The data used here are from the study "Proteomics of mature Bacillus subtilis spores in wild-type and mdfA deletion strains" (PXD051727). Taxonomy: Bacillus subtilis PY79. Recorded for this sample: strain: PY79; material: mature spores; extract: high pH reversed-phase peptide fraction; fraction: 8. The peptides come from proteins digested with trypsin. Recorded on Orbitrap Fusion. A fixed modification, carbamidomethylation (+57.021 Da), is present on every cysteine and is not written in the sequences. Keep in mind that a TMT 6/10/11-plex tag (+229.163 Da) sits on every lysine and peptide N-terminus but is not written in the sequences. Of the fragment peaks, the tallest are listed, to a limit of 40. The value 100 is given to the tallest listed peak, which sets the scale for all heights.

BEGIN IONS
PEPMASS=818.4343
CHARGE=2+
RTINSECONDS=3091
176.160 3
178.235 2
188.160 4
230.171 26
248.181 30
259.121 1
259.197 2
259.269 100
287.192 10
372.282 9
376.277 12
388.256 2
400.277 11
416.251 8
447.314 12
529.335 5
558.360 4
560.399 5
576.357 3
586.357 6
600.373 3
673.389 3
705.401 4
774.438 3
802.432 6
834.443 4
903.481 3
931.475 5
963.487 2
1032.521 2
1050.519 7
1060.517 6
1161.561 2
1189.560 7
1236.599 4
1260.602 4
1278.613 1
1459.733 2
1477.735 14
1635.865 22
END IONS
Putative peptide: GLWSEEEEAK
P(correct): 0.99
Mods: only the fixed ones
Molecular formula: C67[13C]8H116N14[15N]2O24
Theoretical neutral mass: 1634.8557 Da
Matched intensity: 50%
Backbone bonds with an ion: 9 of 9
Peaks accounted for:
whole tag	230.171
a1	259.197
b1	287.192
a2	372.282
y1	376.277
b2	400.277
y2	447.314
a3	558.360
y3	576.357
b3	586.357
b4	673.389
y4	705.401
a5	774.438
b5	802.432
y5	834.443
a6	903.481
b6	931.475
y6	963.487
a7	1032.521
y7	1050.519
b7	1060.517
a8	1161.561
b8	1189.560
y8	1236.599
b9	1260.602
p	1635.865